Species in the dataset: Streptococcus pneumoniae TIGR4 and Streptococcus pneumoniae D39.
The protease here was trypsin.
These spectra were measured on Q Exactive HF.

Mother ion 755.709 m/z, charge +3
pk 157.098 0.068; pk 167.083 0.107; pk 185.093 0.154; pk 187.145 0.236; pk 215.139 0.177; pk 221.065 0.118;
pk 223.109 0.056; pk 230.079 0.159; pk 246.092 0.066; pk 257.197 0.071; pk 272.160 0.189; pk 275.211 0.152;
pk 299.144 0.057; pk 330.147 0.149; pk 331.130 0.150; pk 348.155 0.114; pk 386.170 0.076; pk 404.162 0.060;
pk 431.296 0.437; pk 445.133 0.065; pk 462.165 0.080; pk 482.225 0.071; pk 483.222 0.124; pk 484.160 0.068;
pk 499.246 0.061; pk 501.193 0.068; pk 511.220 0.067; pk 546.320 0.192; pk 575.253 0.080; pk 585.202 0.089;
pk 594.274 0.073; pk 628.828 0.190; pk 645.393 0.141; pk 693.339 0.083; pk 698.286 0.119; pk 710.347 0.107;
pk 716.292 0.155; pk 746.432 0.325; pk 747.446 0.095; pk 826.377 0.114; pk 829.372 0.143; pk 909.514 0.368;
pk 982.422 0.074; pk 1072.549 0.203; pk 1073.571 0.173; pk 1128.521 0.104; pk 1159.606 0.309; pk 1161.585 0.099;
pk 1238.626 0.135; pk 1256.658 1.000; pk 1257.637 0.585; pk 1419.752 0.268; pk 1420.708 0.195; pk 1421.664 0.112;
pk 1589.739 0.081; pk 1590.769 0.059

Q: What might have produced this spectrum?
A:
1. ITDNMTGIYPSYYTVDGVKK: 99%

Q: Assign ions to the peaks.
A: 275.211 = y2 | 431.296 = y4 | 546.320 = y5 | 645.393 = y6 | 746.432 = y7 | 909.514 = y8 | 1072.549 = y9 | 1159.606 = y10 | 1256.658 = y11 | 628.828 = y11^2 | 710.347 = y12^2 | 215.139 = b2 | 575.253 = b5 | 257.197 = y2-18 | 1238.626 = y11-18 | 716.292 = b7-17 | 829.372 = b8-17 | 187.145 = a2 | 157.098 = internal GV | 167.083 = internal PS-18 | 185.093 = internal PS | 230.079 = internal DN | 246.092 = internal NM | 272.160 = internal TGI | 330.147 = internal YPS-18 | 348.155 = internal YPS | 404.162 = internal NMTG | 462.165 = internal TDNM | 511.220 = internal YPSY

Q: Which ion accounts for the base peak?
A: The peak at m/z 1256.658 is assigned to y11, which represents the last 11 residues (PSYYTVDGVKK), charge 1+.

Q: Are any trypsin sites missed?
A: 1: after K19.

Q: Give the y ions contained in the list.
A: y2, y4, y5, y6, y7, y8, y9, y10, y11 and y12.